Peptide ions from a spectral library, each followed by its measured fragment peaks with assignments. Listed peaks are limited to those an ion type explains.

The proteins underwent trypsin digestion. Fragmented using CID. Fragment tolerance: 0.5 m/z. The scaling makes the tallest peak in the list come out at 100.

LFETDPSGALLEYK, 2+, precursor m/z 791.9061
261.1 7 b2
310.1 6 y2
390.2 6 b3
547.0 5 y10++
552.2 7 y4
606.3 24 b5
661.9 13 y12++
665.4 7 y5
783.1 42 parent-H2O++
977.5 100 y9
978.7 14 y9 isotope
1031.6 7 b10
1032.7 6 b10 isotope
1092.6 9 y10
1144.6 7 b11
1273.6 18 b12
1322.7 10 y12
Match confidence: high, 99%

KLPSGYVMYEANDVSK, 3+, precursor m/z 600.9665
234.2 17 y2
438.8 64 b8++
448.4 20 y4
463.4 62 y8++
520.5 76 b9++
528.8 31 y9++
544.3 12 y5-H2O
562.4 43 y5
578.5 11 y10++
584.8 93 b10++
620.3 33 b11++
633.4 79 y6
634.5 16 y6 isotope
646.4 24 b6
677.4 38 b12++
735.2 22 b13++
745.5 46 b7
746.4 7 b7 isotope
762.4 100 y7
763.4 15 y7 isotope
784.6 70 b14++
876.5 43 b8
877.4 15 b8 isotope
925.5 53 y8
926.4 18 y8 isotope
1039.6 12 b9
Match confidence: high, 99%

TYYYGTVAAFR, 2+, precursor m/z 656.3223
175.0 3 y1
237.1 11 a2
265.1 22 b2
322.2 10 y2
393.3 24 y3
428.2 17 b3
464.4 23 y4
524.4 7 y9++
563.4 17 y5
591.3 20 b4
620.3 5 a5
647.4 74 parent-H2O++
721.6 32 y7
722.6 2 y7 isotope
731.3 4 b6-H2O
749.3 4 b6
830.5 10 b7-H2O
831.5 2 b7-H2O isotope
848.4 14 b7
884.5 34 y8
885.5 4 y8 isotope
901.5 12 b8-H2O
902.6 3 b8-H2O isotope
919.5 22 b8
990.6 10 b9
1047.6 100 y9
1048.7 8 y9 isotope
1137.7 3 b10
Match confidence: high, 99%